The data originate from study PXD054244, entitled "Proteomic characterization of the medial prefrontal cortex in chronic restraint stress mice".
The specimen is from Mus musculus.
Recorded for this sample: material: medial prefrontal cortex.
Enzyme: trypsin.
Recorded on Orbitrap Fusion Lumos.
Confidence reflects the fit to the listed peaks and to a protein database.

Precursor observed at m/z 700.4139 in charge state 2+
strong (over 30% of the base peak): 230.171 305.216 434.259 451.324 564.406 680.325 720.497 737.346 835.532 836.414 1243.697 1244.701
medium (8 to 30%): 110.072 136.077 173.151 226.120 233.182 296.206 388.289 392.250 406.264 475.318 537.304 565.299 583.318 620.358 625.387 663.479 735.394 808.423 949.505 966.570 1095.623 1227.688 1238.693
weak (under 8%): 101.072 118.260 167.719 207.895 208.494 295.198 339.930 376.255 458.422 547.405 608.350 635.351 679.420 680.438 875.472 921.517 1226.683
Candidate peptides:
1) (tmtpro)-MEDGVLK(tmtpro) | weak, 50%
2) (tmtpro)-EMDGVLK(tmtpro) | weak, 45%
Precursor neutral mass: 1398.813 Da
Annotated peaks, taking the likeliest candidate: b3 at 680.325, y1 at 451.324, y4 at 720.497, y2 at 564.406, b5 at 836.414, y5 at 835.532, cleaved tag at 305.216, b4 at 737.346, b2 at 565.299, b6 at 949.505, a5 at 808.423, a2 at 537.304, y3 at 663.479